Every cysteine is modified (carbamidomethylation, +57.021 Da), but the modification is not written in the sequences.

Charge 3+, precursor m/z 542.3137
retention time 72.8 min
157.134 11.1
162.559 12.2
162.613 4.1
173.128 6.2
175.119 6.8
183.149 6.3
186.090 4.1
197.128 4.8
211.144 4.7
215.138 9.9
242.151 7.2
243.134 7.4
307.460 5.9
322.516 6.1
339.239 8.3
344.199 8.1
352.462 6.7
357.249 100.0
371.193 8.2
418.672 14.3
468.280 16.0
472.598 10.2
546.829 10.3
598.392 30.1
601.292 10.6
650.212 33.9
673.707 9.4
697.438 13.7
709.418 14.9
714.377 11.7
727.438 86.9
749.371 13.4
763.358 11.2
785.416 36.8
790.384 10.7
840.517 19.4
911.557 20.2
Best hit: AKTQDGIALEIQPLK
Confidence in the match: strong, 90%
Formula: C72H125N19O23
Calculated monoisotopic mass: 1623.9196 Da
Mass error: -0.2 ppm
Intensity explained: 66%
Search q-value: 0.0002
Stretches of unproven order: A1-G6, I11-Q12, P13-K15
Explained peaks: 183.149: int(PL-CO) | 211.144: int(PL) | 215.138: int(LE-CO) | 242.151: int(IQ) | 243.134: int(LE) | 339.239: y3-H2O | 357.249: y3 | 371.193: int(EIQ) | 468.280: y4-NH3 | 598.392: y5 | 601.292: b6 | 709.418: y6-H2O | 714.377: b7 | 727.438: y6 | 785.416: b8 | 840.517: y7 | 911.557: y8

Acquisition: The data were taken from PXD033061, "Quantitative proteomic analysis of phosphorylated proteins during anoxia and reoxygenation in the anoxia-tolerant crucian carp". In terms of species, the sample is from Carassius carassius. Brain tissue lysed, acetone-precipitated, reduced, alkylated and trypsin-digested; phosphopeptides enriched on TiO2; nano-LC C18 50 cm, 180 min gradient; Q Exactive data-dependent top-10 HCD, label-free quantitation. Sample details: material: brain; extract: phosphopeptides (TiO2 enrichment). Digest: trypsin. The spectra were recorded on Q Exactive.